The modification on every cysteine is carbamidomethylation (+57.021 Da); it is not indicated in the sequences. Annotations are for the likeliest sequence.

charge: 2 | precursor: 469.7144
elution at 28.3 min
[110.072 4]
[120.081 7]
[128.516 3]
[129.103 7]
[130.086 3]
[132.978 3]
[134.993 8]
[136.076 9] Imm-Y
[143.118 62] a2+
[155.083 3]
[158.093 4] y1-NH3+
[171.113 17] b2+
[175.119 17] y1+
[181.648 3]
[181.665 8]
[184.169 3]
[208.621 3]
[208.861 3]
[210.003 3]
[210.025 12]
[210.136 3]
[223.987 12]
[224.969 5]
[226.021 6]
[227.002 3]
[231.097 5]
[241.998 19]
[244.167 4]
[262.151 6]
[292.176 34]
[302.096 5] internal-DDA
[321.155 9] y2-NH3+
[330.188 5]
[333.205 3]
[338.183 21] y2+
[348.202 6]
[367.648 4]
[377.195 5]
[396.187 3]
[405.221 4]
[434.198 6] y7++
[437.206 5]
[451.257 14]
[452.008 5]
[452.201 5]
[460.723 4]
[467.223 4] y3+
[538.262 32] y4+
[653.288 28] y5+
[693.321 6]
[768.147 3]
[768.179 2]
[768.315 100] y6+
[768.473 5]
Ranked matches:
1) AVDDAEYR (99%)
Modified residues: none
Formula: C39H59N11O16
Calculated mass: 937.4141 Da
Backbone bonds with an ion: 7 of 7
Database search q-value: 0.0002
From protein: Probable integral membrane protein (Rv2113, O33248)
Location: 350-357
Organism: Mycobacterium tuberculosis
Measured neutral mass: 937.414 Da

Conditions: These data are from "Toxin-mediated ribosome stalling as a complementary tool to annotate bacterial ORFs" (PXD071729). In terms of species, the sample is from Mycobacterium tuberculosis H37Rv. Digestion of the proteins employed trypsin. Spectra were acquired on Orbitrap Eclipse.